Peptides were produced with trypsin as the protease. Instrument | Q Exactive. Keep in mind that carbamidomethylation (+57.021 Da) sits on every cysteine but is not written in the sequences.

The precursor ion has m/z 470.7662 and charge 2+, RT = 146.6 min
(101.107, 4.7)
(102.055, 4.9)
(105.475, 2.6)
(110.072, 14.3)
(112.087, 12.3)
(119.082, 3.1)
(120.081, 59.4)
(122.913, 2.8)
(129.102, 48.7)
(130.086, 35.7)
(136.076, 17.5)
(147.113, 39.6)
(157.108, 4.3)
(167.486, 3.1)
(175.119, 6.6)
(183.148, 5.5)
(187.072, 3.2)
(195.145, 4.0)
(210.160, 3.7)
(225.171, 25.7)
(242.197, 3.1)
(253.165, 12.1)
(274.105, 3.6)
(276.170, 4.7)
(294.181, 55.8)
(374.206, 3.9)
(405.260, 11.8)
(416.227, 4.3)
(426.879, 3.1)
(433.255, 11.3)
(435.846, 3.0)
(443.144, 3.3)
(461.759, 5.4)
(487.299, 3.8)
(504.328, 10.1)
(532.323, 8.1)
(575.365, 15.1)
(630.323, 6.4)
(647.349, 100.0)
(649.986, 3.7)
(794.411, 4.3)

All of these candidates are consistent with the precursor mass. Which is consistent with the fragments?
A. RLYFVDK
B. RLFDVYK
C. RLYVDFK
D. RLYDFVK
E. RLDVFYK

C, i.e. RLYVDFK. b and y ions matched to peaks: 3 for A, 2 for B, 6 for C, 3 for D and 2 for E.

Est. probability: 0.90
Fragment assignments: K immonium 101.107; R-NH3 immonium 112.087; F immonium 120.081; y1-H2O 129.102; y1-NH3 130.086; Y immonium 136.076; y1 147.113; a2 242.197; b2-NH3 253.165; y2-H2O 276.170; y2 294.181; a3 405.260; b3-NH3 416.227; b3 433.255; precursor-H2O++ 461.759; a4 504.328; b4 532.323; b5-NH3 630.323; b5 647.349; b6 794.411